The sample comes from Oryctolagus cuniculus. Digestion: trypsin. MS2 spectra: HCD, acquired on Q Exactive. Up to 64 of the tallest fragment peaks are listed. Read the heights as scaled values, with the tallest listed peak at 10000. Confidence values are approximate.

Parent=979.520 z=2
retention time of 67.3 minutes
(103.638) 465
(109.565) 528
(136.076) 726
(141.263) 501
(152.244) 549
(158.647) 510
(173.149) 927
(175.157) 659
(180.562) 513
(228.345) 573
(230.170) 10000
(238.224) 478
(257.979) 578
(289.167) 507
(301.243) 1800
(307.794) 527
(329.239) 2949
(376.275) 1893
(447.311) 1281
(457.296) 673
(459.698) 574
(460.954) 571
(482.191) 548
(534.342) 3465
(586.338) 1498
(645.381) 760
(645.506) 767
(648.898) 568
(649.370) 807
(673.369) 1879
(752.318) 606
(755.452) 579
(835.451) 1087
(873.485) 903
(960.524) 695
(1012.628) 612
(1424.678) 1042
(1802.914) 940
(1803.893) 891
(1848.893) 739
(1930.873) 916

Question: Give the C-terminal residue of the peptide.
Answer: K = lysine.

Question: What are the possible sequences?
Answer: (tmt)-VQESLSSYWDSAK(tmt) - 0.99

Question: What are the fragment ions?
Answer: 376.275 y1, 447.311 y2, 534.342 y3, 649.370 y4, 835.451 y5, 329.239 b1, 457.296 b2, 586.338 b3, 673.369 b4, 873.485 b6, 960.524 b7, 1424.678 b10, 301.243 a1, 136.076 Imm-Y, 230.170 whole tag

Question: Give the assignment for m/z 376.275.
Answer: m/z 376.275, ion y1, the last residue (K), charge 1+.

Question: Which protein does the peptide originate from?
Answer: Apolipoprotein C-II (G1U2Q3), residues 40 to 52.

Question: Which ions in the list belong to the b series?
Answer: b1, b2, b3, b4, b6, b7 and b10.